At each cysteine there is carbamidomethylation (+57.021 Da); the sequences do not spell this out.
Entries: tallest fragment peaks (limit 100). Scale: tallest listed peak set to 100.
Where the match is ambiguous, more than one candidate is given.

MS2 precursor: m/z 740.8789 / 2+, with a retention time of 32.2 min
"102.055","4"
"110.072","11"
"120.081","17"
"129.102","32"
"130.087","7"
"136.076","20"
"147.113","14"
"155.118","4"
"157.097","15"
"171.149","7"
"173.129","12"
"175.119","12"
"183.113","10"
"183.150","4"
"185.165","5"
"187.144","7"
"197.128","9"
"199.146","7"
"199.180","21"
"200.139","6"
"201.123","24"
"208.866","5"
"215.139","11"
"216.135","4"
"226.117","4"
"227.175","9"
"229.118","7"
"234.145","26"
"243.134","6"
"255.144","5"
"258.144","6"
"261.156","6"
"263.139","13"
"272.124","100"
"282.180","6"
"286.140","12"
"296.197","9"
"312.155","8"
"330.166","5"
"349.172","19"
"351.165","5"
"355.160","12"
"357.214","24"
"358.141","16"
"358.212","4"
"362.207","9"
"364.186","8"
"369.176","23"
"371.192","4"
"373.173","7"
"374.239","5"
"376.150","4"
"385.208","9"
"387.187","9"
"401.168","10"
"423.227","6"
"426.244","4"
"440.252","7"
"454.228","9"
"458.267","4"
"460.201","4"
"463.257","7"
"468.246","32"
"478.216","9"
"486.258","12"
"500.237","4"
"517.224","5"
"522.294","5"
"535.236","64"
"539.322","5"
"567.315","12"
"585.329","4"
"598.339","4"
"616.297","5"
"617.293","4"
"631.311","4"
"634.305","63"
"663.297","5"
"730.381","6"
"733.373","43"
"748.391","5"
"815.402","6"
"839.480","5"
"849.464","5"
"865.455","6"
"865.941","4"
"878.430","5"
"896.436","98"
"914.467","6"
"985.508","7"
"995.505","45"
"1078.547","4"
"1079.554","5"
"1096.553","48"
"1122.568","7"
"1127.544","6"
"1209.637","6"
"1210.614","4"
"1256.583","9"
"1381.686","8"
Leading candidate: VGDLTVYVVGEDSK
How sure: confident, 99%
PTMs: none
Molecular formula: C65H105N15O24
Error: -1.6 ppm
Explained intensity: 73%
Bonds covered: 13 of 13
Protein: AB hydrolase-1 domain-containing protein (pdam_00011202, A0A3M6TSH4)
Position in protein: 14-27
Order not fixed by the main ion series: none
Assigned peaks:
m/z 102.055: imm E
m/z 129.102: a2
m/z 130.087: y1-NH3
m/z 136.076: imm Y
m/z 147.113: y1
m/z 157.097: b2
m/z 171.149: internal VV-CO
m/z 173.129: internal TV-CO
m/z 183.113: internal TV-H2O
m/z 187.144: internal LT-CO
m/z 197.128: internal LT-H2O
m/z 199.146: internal VV
m/z 201.123: internal TV
m/z 215.139: internal LT
m/z 216.135: y2-H2O
m/z 229.118: internal DL
m/z 234.145: y2
m/z 263.139: internal VY
m/z 272.124: b3
m/z 286.140: internal GDL
m/z 312.155: internal DLT-H2O
m/z 330.166: internal DLT
m/z 349.172: y3
m/z 357.214: a4
m/z 362.207: internal VYV
m/z 364.186: internal TVY
m/z 385.208: b4
m/z 387.187: internal GDLT
m/z 401.168: internal VGED
m/z 460.201: y4-H2O
m/z 463.257: internal TVYV
m/z 468.246: b5-H2O
m/z 478.216: y4
m/z 486.258: b5
m/z 517.224: y5-H2O
m/z 535.236: y5
m/z 567.315: b6-H2O
m/z 585.329: b6
m/z 616.297: y6-H2O
m/z 634.305: y6
m/z 730.381: b7-H2O
m/z 733.373: y7
m/z 748.391: b7
m/z 878.430: y8-H2O
m/z 896.436: y8
m/z 995.505: y9
m/z 1078.547: y10-H2O
m/z 1079.554: y10-H2O iso1
m/z 1096.553: y10
m/z 1209.637: y11
m/z 1381.686: y13

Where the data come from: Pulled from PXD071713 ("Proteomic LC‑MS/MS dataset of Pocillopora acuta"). The origin of the sample is Pocillopora acuta. Experimental condition: material: whole larvae (pool of 10); time: stage 4 settler. Peptides were produced with trypsin as the protease. The spectra come from Q Exactive HF, and fragmentation was by HCD.